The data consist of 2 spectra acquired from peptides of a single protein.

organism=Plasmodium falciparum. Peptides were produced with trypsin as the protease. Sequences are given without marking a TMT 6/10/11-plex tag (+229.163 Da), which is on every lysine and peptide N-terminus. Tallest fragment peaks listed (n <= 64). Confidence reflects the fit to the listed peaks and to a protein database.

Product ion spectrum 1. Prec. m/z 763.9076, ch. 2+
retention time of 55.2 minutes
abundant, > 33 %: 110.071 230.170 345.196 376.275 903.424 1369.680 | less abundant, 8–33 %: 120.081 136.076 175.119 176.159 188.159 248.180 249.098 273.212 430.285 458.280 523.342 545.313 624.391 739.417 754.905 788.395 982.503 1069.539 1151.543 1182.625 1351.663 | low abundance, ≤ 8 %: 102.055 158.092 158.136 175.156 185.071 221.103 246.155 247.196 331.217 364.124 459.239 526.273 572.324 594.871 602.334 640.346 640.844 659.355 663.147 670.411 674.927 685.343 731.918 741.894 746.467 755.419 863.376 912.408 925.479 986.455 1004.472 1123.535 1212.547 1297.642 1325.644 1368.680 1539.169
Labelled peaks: y1+ 376.275 | y2+ 523.342 | y3+ 624.391 | y4+ 739.417 | y6+ 925.479 | y7+ 982.503 | y8+ 1069.539 | y9+ 1182.625 | b1+ 345.196 | b2+ 458.280 | b3+ 545.313 | b4+ 602.334 | b5+ 659.355 | b6+ 788.395 | b7+ 903.424 | b8+ 1004.472 | b9+ 1151.543 | b8-H2O+ 986.455 | a2+ 430.285 | precursor-H2O++ 754.905 | imm E 102.055 | imm F 120.081 | tag ion 230.170
Likeliest peptide: N[+0.9840]ISGGEDTFK
Estimated confidence: 99%
Other candidates: none close

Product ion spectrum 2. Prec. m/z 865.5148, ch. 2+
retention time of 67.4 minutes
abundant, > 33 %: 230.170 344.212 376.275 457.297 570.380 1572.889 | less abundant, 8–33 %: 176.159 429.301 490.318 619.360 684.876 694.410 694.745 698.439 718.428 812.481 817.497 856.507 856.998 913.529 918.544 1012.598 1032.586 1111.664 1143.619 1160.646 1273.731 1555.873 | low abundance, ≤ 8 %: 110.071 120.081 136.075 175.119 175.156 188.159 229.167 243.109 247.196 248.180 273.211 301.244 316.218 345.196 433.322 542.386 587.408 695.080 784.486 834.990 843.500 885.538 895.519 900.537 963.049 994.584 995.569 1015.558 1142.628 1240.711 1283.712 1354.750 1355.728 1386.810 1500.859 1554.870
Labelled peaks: y1+ 376.275 | y2+ 490.318 | y3+ 619.360 | y4+ 718.428 | y5+ 817.497 | y6+ 918.544 | y7+ 1032.586 | y8+ 1160.646 | y9+ 1273.731 | y10+ 1386.810 | b1+ 344.212 | b2+ 457.297 | b3+ 570.380 | b4+ 698.439 | b5+ 812.481 | b6+ 913.529 | b7+ 1012.598 | b8+ 1111.664 | b9+ 1240.711 | b10+ 1354.750 | y6-H2O+ 900.537 | y7-NH3+ 1015.558 | y8-H2O+ 1142.628 | y8-NH3+ 1143.619 | b6-H2O+ 895.519 | b7-H2O+ 994.584 | b7-NH3+ 995.569 | a1+ 316.218 | a2+ 429.301 | a3+ 542.386 | a5+ 784.486 | a6+ 885.538 | precursor-H2O++ 856.507 | precursor-NH3++ 856.998 | internal QN 243.109 | tag ion 230.170
Likeliest peptide: NIIQNTVVQ[+0.9840]NK
Estimated confidence: 99%
Other candidates: none close

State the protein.
Sel1 repeat-containing protein, putative (PF3D7_0204100, Q9TY98).